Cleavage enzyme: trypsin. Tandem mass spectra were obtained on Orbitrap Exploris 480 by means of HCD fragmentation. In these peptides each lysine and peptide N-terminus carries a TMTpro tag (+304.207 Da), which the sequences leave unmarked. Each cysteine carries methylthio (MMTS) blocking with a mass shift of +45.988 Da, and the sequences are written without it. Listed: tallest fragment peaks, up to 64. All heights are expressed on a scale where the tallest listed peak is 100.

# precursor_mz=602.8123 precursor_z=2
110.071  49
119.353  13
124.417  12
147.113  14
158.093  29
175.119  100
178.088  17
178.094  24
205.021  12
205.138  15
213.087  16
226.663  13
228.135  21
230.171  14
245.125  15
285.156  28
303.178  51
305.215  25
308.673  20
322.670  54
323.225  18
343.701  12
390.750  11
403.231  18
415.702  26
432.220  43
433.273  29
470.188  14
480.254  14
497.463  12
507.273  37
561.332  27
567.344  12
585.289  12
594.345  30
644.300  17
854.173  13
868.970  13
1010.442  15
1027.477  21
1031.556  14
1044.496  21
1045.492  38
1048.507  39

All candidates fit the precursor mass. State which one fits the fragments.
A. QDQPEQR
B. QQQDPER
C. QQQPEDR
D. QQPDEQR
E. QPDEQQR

Which one? D, QQPDEQR. Tally of matched b and y ions: 4 for A, 4 for B, 4 for C, 6 for D and 3 for E.

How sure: probable
Peak labels: y(1)-17 = 158.093, y(1) = 175.119, y(2) = 303.178, tag ion = 305.215, y(3) = 432.220, b(1) = 433.273, internal-QPDE = 470.188, b(2) = 561.332, y(5) = 644.300